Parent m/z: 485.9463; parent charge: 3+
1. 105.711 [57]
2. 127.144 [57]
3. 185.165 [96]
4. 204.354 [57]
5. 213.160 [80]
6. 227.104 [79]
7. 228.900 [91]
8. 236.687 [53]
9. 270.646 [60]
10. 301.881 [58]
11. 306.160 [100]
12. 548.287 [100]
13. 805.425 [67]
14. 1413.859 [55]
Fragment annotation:
- 185.165: a2
- 213.160: b2
- 227.104: int PE
- 306.160: y2
- 548.287: y4
- 805.425: y7
Best match: LVVPEIGSLIEMR - strong
PTMs: none; Molecular formula: C65H114N16O19S; Calculated monoisotopic mass: 1454.8167 Da; Explained intensity: 52%; Backbone bonds with an ion: 4 of 12; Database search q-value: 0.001; Species: Eubacterium maltosivorans; Precursor neutral mass: 1454.817 Da; Order not fixed by the main ion series: L1-V2, V3-I6, G7-L9, I10-E11, M12-R13

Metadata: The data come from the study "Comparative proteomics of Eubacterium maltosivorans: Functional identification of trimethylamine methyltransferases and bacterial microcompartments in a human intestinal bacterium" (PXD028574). Sample from Eubacterium maltosivorans. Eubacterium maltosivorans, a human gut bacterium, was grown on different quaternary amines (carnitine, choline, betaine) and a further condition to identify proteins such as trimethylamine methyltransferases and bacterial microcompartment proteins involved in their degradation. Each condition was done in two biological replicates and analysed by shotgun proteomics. Sample details: material: cells; medium: basal medium with 2.5 g/L peptone and 2.5 g/L yeast extract; time: late exponential phase. The proteins underwent trypsin digestion. MS instrument: Orbitrap Exploris 480 | fragmentation: HCD.